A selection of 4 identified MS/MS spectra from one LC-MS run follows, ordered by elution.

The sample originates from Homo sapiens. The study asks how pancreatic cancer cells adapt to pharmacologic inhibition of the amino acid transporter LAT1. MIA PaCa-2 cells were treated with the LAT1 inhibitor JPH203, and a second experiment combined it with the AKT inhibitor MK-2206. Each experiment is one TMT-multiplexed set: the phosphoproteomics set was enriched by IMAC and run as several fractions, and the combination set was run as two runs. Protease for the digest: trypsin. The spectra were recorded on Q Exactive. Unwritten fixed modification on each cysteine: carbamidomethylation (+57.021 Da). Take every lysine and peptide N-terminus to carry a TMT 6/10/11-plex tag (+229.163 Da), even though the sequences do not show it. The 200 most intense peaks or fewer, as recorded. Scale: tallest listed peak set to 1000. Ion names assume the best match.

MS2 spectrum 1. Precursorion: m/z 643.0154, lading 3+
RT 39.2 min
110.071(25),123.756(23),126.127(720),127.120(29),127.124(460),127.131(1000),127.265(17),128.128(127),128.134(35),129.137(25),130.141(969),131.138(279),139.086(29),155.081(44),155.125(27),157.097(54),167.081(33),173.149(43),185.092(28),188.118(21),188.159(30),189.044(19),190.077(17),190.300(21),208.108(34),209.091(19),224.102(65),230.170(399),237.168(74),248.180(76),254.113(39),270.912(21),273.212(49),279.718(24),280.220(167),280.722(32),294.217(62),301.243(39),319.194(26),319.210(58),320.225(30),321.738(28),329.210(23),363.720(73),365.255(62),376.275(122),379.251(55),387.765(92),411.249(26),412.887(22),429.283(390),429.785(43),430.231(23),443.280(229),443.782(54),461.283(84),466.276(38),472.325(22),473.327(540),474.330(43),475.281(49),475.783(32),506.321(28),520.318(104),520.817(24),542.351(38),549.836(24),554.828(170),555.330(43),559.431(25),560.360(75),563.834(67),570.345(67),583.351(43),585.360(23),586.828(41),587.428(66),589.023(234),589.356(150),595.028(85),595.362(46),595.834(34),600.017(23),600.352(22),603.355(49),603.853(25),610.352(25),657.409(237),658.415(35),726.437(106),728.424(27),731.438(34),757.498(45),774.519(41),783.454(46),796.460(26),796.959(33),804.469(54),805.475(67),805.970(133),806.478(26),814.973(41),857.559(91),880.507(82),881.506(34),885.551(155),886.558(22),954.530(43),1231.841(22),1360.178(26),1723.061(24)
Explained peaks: 376.275 -> y1 +K, 473.327 -> y2 +P, 237.168 -> y2^2, 560.360 -> y3 +S, 657.409 -> y4 +P, 329.210 -> y4^2, 587.428 -> b1 +K, 294.217 -> b1^2, 411.249 -> b3^2 +M[Oxidation]S, 475.281 -> b4^2 +Q, 542.351 -> y3-18, 726.437 -> y5-98, 363.720 -> y5-98^2, 783.454 -> y6-98, 880.507 -> y7-98, 757.498 -> b3-64, 804.469 -> b3-17, 885.551 -> b4-64, 466.276 -> b4-18^2, 586.828 -> b7-98^2, 559.431 -> a1, 610.352 -> precursor-98^3, 230.170 -> cleaved tag, 126.127 -> reporter ion, 127.120 -> reporter ion, 127.124 -> reporter ion, 127.131 -> reporter ion, 128.128 -> reporter ion, 128.134 -> reporter ion, 129.137 -> reporter ion, 130.141 -> reporter ion, 131.138 -> reporter ion, 474.330 -> y2 iso1, 475.783 -> b4^2 iso1, 658.415 -> y4 iso1, 881.506 -> y7-98 iso1, 886.558 -> b4-64 iso1
ID: KM[Oxidation]SQPGS[Phospho]PSPK
How sure: 99%
Explained intensity: 60%
Species: Homo sapiens

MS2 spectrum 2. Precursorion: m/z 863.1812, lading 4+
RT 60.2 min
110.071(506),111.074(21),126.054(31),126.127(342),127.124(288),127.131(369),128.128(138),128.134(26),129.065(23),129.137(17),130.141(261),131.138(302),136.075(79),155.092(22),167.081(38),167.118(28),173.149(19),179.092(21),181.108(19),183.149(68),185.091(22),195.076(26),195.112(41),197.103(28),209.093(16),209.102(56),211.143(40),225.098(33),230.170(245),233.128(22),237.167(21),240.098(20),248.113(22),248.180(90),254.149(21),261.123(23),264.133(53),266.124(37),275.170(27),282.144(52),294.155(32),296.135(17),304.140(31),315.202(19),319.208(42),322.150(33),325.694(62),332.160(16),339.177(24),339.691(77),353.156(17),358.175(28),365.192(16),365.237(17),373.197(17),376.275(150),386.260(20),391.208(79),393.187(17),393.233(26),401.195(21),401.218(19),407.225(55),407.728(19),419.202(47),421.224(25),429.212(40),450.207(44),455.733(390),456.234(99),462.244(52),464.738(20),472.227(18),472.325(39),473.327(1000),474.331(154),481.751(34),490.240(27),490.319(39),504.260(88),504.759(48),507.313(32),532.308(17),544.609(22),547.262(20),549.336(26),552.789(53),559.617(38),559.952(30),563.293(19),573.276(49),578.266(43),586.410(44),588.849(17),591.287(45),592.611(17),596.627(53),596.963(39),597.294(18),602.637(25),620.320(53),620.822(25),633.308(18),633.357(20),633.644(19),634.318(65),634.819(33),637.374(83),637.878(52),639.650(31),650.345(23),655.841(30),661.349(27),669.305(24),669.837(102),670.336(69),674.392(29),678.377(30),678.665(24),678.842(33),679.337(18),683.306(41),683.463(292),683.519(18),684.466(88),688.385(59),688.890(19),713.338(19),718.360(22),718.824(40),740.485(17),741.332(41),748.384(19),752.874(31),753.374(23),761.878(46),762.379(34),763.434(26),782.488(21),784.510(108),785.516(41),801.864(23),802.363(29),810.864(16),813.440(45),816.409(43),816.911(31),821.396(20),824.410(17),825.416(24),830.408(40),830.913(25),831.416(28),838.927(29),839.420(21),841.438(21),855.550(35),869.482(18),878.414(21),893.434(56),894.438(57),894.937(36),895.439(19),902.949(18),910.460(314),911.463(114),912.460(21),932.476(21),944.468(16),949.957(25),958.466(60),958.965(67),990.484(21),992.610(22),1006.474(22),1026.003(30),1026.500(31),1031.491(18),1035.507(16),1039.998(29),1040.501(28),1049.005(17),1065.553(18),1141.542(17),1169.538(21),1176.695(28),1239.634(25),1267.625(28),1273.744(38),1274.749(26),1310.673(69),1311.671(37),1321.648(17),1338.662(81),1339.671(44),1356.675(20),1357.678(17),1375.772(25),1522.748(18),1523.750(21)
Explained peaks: 376.275 -> y1 +K, 473.327 -> y2 +P, 237.167 -> y2^2, 586.410 -> y3 +L, 683.463 -> y4 +P, 784.510 -> y5 +T, 855.550 -> y6 +A, 992.610 -> y7 +H, 1176.695 -> y9 +PS, 588.849 -> y9^2, 1273.744 -> y10 +P, 637.374 -> y10^2, 393.233 -> b1 +Y, 549.336 -> b2 +R, 275.170 -> b2^2, 678.377 -> b3 +E, 339.691 -> b3^2, 841.438 -> b4 +Y, 421.224 -> b4^2, 683.306 -> b8^2, 718.824 -> b9^2 +A, 810.864 -> b11^2 +PS, 532.308 -> b2-17, 661.349 -> b3-17, 824.410 -> b4-17, 910.460 -> b5-98, 455.733 -> b5-98^2, 504.260 -> b6-98^2, 552.789 -> b7-98^2, 1267.625 -> b8-98, 634.318 -> b8-98^2, 1338.662 -> b9-98, 669.837 -> b9-98^2, 718.360 -> b10-98^2, 1522.748 -> b11-98, 761.878 -> b11-98^2, 801.864 -> b11-18^2, 830.408 -> b12-98^2, 894.438 -> b13-98^2, 958.466 -> b14-98^2, 1039.998 -> b15-98^2, 365.237 -> a1, 813.440 -> a4, 167.081 -> int(PS-18), 167.118 -> int(PP-28), 181.108 -> int(HA-28), 183.149 -> int(PL-28), 185.091 -> int(PS), 195.112 -> int(PP), 197.103 -> int(SH-28), 209.102 -> int(HA), 211.143 -> int(PL), 225.098 -> int(SH), 233.128 -> int(PY-28), 261.123 -> int(PY), 264.133 -> int(PPS-18), 266.124 -> int(HQ), 282.144 -> int(PPS), 296.135 -> int(SHA), 304.140 -> int(PSH-18), 322.150 -> int(PSH), 332.160 -> int(PYA), 353.156 -> int(SHQ), 358.175 -> int(PPY), 393.187 -> int(APSH), 419.202 -> int(PPSH), 429.212 -> int(PPYA), 450.207 -> int(PSHQ), 490.240 -> int(PPSHA), 578.266 -> int(PSHQQ), 591.287 -> int(PPSHAT), 741.332 -> int(PSHQQY), 110.071 -> imm(H), 136.075 -> imm(Y), 230.170 -> cleaved tag, 126.127 -> reporter ion, 127.124 -> reporter ion, 127.131 -> reporter ion, 128.128 -> reporter ion, 128.134 -> reporter ion, 129.137 -> reporter ion, 130.141 -> reporter ion, 131.138 -> reporter ion, 111.074 -> imm(H) iso1, 456.234 -> b5-98^2 iso1, 474.331 -> y2 iso1, 504.759 -> b6-98^2 iso1, 634.819 -> b8-98^2 iso1, 637.878 -> y10^2 iso1, 670.336 -> b9-98^2 iso1, 684.466 -> y4 iso1, 762.379 -> b11-98^2 iso1, 785.516 -> y5 iso1, 802.363 -> b11-18^2 iso1, 830.913 -> b12-98^2 iso1, 831.416 -> b12-98^2 iso2, 894.937 -> b13-98^2 iso1, 895.439 -> b13-98^2 iso2, 911.463 -> b5-98 iso1, 912.460 -> b5-98 iso2, 958.965 -> b14-98^2 iso1, 1040.501 -> b15-98^2 iso1, 1274.749 -> y10 iso1, 1339.671 -> b9-98 iso1, 1523.750 -> b11-98 iso1
ID: YREYS[Phospho]PPYAPSHQQYPPSHATPLPK
How sure: 99%
Explained intensity: 76%
Species: Homo sapiens

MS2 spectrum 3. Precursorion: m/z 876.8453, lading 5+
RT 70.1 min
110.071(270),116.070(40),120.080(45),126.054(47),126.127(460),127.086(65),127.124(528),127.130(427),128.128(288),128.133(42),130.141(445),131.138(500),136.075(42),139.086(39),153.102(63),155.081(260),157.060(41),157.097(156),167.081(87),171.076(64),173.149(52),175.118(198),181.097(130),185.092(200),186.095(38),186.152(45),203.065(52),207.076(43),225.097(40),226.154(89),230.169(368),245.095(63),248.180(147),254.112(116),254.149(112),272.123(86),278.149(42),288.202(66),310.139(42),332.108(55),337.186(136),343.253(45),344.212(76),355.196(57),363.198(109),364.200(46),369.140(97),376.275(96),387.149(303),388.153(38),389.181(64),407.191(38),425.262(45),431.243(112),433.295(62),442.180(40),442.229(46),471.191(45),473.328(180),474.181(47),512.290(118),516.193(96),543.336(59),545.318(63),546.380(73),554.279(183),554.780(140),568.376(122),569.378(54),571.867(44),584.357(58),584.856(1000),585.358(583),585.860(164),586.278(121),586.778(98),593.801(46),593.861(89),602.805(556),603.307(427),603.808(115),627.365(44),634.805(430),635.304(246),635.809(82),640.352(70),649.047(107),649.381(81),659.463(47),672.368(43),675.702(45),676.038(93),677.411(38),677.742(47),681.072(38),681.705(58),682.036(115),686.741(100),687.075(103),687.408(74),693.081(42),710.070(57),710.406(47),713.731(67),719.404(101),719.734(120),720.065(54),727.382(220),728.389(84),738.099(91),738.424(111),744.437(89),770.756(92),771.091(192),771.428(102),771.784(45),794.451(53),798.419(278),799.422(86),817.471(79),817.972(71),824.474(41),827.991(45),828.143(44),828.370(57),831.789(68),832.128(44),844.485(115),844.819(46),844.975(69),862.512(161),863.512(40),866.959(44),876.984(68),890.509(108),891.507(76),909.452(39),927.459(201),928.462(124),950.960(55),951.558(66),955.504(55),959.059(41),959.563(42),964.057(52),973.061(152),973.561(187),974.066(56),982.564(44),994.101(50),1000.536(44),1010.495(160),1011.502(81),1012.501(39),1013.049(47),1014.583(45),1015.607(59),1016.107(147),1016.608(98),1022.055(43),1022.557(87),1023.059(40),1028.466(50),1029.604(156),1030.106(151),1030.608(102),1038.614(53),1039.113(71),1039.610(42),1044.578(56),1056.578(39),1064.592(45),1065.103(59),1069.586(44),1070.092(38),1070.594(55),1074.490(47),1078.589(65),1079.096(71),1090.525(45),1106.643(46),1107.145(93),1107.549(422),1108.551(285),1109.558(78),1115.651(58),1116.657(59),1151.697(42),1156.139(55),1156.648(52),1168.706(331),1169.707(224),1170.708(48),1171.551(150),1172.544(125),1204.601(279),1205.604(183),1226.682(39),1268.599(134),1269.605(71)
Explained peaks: 175.118 -> y1 +R, 288.202 -> y2 +L, 425.262 -> y3 +H, 512.290 -> y4 +S, 640.352 -> y5 +Q, 727.382 -> y6 +S, 798.419 -> y7 +A, 927.459 -> y8 +E, 1074.490 -> y9 +M[Oxidation], 1171.551 -> y10 +P, 586.278 -> y10^2, 1268.599 -> y11 +P, 634.805 -> y11^2, 344.212 -> b1 +N, 431.243 -> b2 +S, 627.365 -> b4 +PV, 543.336 -> b6^2 +TK, 1022.055 -> b14^2, 681.705 -> b14^3, 1078.589 -> b15^2 +I, 719.404 -> b15^3, 770.756 -> b17^3 +PG, 909.452 -> y8-18, 1010.495 -> y9-64, 1107.549 -> y10-64, 554.279 -> y10-64^2, 1204.601 -> y11-64, 602.805 -> y11-64^2, 1168.706 -> b7-98, 584.856 -> b7-98^2, 817.471 -> b11-98^2, 973.061 -> b14-98^2, 1013.049 -> b14-18^2, 1029.604 -> b15-98^2, 1069.586 -> b15-18^2, 1106.643 -> b17-98^2, 254.112 -> int(SPS-18), 254.149 -> int(PGV), 272.123 -> int(SPS), 332.108 -> int(SDE), 355.196 -> int(PGVT), 387.149 -> int(PSSD), 442.229 -> int(PGVTS), 471.191 -> int(EPPM[Oxidation]), 516.193 -> int(PSSDE), 110.071 -> imm(H), 230.169 -> cleaved tag, 126.127 -> reporter ion, 127.124 -> reporter ion, 127.130 -> reporter ion, 128.128 -> reporter ion, 128.133 -> reporter ion, 130.141 -> reporter ion, 131.138 -> reporter ion, 388.153 -> int(PSSD) iso1, 554.780 -> y10-64^2 iso1, 585.358 -> b7-98^2 iso1, 585.860 -> b7-98^2 iso2, 586.778 -> y10^2 iso1, 603.307 -> y11-64^2 iso1, 603.808 -> y11-64^2 iso2, 635.304 -> y11^2 iso1, 635.809 -> y11^2 iso2, 682.036 -> b14^3 iso1, 719.734 -> b15^3 iso1, 720.065 -> b15^3 iso2, 728.389 -> y6 iso1, 771.091 -> b17^3 iso1, 771.428 -> b17^3 iso2, 799.422 -> y7 iso1, 817.972 -> b11-98^2 iso1, 928.462 -> y8 iso1, 973.561 -> b14-98^2 iso1, 974.066 -> b14-98^2 iso2, 1011.502 -> y9-64 iso1, 1012.501 -> y9-64 iso2, 1022.557 -> b14^2 iso1, 1023.059 -> b14^2 iso2, 1030.106 -> b15-98^2 iso1, 1030.608 -> b15-98^2 iso2, 1070.092 -> b15-18^2 iso1, 1070.594 -> b15-18^2 iso2, 1079.096 -> b15^2 iso1, 1107.145 -> b17-98^2 iso1, 1108.551 -> y10-64 iso1, 1109.558 -> y10-64 iso2, 1169.707 -> b7-98 iso1, 1170.708 -> b7-98 iso2, 1172.544 -> y10 iso1, 1205.604 -> y11-64 iso1, 1269.605 -> y11 iso1
ID: NSPVTKT[Phospho]PPRDLPTIPGVTSPSSDEPPM[Oxidation]EASQSHLR
How sure: 85%
Lower-ranked matches: NSPVT[Phospho]KTPPRDLPTIPGVTSPSSDEPPM[Oxidation]EASQSHLR, 5%
The fragments leave the site open.
Explained intensity: 67%
Species: Homo sapiens

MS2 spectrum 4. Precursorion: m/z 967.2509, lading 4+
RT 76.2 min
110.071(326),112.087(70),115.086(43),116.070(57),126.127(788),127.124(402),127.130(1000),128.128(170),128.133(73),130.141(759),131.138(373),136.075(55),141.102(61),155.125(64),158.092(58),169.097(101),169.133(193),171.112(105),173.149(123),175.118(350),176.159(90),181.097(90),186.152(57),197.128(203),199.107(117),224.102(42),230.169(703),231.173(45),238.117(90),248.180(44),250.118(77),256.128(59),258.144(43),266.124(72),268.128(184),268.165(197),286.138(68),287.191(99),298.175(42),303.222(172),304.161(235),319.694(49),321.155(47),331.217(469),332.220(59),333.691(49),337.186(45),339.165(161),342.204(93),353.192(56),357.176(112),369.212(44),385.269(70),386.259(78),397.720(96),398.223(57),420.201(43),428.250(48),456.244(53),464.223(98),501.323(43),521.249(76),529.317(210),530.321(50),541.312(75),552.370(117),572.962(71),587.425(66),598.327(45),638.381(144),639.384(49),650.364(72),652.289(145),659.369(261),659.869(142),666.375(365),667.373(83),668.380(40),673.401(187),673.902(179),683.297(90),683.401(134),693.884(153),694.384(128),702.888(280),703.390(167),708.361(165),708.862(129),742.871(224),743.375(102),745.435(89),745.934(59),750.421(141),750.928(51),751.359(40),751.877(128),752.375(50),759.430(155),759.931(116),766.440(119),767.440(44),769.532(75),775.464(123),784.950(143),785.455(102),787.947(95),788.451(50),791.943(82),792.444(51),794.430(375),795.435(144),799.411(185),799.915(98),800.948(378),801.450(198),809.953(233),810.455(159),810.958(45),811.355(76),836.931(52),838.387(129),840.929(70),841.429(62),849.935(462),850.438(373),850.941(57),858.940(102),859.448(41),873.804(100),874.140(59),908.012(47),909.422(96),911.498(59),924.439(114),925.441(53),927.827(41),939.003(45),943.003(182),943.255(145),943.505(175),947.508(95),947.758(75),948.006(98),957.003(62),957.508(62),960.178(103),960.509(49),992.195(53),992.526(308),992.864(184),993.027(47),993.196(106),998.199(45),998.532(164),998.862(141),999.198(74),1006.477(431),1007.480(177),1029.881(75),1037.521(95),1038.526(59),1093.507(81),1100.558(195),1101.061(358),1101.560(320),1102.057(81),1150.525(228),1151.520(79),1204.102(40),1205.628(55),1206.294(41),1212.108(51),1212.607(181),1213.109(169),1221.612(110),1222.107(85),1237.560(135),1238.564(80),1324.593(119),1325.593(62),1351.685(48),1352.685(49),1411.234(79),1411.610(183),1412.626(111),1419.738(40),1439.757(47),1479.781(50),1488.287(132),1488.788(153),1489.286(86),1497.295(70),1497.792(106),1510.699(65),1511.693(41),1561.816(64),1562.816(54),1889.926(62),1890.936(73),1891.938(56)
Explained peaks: 175.118 -> y1 +R, 304.161 -> y2 +E, 683.297 -> y5 +SYE, 811.355 -> y6 +Q, 924.439 -> y7 +L, 1037.521 -> y8 +L, 1351.685 -> y11 +SNL, 1561.816 -> y13 +PL, 1889.926 -> y16 +PAC, 1100.558 -> y19^2 +PGR, 331.217 -> b1 +T, 529.317 -> b3 +PT, 666.375 -> b4 +H, 333.691 -> b4^2, 794.430 -> b5 +Q, 397.720 -> b5^2, 673.401 -> b8^2 +PPK, 158.092 -> y1-17, 1212.108 -> y22-98^2, 784.950 -> b11-98^2, 303.222 -> a1, 501.323 -> a3, 638.381 -> a4, 766.440 -> a5, 298.175 -> int(PLS), 428.250 -> int(LSNL), 464.223 -> int(PTHQ), 552.370 -> int(PPK), 110.071 -> imm(H), 112.087 -> imm(R-17), 136.075 -> imm(Y), 230.169 -> cleaved tag, 126.127 -> reporter ion, 127.124 -> reporter ion, 127.130 -> reporter ion, 128.128 -> reporter ion, 128.133 -> reporter ion, 130.141 -> reporter ion, 131.138 -> reporter ion, 231.173 -> cleaved tag iso1, 332.220 -> b1 iso1, 398.223 -> b5^2 iso1, 530.321 -> b3 iso1, 639.384 -> a4 iso1, 667.373 -> b4 iso1, 668.380 -> b4 iso2, 673.902 -> b8^2 iso1, 767.440 -> a5 iso1, 785.455 -> b11-98^2 iso1, 795.435 -> b5 iso1, 925.441 -> y7 iso1, 1038.526 -> y8 iso1, 1101.061 -> y19^2 iso1, 1101.560 -> y19^2 iso2, 1102.057 -> y19^2 iso3, 1352.685 -> y11 iso1, 1562.816 -> y13 iso1, 1890.936 -> y16 iso1, 1891.938 -> y16 iso2
ID: TPTHQPPKPGS[Phospho]PGRPACPLSNLLLQSYEER
How sure: 90%
Explained intensity: 41%
Species: Homo sapiens